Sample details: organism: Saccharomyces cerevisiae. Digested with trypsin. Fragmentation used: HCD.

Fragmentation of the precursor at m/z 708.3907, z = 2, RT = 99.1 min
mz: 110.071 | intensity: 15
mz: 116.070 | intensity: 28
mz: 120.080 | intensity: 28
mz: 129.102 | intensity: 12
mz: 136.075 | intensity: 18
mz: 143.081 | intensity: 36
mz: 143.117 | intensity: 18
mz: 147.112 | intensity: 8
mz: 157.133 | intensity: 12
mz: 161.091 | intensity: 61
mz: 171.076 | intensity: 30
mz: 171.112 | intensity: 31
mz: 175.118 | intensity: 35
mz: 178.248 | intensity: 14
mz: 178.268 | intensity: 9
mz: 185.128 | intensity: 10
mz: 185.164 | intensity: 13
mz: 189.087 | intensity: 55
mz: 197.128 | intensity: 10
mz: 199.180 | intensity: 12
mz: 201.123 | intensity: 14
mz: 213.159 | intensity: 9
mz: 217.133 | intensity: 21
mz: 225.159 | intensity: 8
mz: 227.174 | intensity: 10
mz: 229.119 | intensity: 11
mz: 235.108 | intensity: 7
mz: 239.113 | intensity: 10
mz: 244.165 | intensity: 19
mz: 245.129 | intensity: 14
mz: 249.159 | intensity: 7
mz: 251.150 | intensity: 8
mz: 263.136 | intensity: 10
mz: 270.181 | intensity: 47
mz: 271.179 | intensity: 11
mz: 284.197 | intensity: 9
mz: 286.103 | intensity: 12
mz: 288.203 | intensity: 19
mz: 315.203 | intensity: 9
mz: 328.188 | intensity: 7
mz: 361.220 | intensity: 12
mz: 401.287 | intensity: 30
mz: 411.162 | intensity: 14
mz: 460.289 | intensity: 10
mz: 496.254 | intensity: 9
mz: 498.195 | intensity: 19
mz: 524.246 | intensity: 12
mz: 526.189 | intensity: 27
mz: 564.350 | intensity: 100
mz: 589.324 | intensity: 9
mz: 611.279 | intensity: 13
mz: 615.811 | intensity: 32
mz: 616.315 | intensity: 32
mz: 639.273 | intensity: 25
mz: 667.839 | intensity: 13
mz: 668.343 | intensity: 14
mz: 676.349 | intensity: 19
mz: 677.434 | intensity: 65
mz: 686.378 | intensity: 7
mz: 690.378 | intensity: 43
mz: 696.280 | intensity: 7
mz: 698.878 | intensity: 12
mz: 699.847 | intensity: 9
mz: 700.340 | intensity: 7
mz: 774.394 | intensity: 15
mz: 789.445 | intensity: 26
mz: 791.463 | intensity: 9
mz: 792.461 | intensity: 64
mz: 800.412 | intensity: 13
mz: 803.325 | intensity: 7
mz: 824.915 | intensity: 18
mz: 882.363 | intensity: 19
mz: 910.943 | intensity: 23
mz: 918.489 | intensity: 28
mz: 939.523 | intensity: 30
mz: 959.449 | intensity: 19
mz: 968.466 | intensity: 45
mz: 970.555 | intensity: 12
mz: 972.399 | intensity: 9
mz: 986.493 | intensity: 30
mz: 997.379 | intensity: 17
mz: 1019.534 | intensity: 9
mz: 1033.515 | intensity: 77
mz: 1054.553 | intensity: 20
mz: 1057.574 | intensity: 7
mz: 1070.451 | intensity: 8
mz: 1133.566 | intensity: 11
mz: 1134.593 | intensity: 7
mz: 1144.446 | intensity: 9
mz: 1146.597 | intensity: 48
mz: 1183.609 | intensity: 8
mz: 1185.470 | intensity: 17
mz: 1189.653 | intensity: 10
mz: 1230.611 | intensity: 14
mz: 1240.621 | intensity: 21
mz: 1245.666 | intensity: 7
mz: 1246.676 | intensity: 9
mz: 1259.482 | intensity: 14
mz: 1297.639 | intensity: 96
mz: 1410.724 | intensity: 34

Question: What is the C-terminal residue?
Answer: Arginine (R).

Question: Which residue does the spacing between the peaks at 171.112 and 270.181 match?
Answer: The peaks are 99.069 apart, matching valine (V) with residue mass 99.068.

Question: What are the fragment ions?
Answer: 143.117 [a_2], 171.112 [b_2], 175.118 [y_1], 270.181 [b_3], 361.220 [y_3], 460.289 [y_4], 589.324 [y_5], 690.378 [y_6], 789.445 [y_7], 918.489 [y_8], 1033.515 [y_9], 1146.597 [y_10], 1245.666 [y_11], 1246.676 [y_11 13C]

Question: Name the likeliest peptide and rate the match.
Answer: {"GIVLDEVTEVSVR": "firm"}

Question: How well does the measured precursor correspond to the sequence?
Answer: Calc. m/z 708.3907, error +0.1 ppm.

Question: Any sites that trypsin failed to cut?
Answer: Zero missed sites.

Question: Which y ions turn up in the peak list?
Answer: y1, y3, y4, y5, y6, y7, y8, y9, y10 and y11.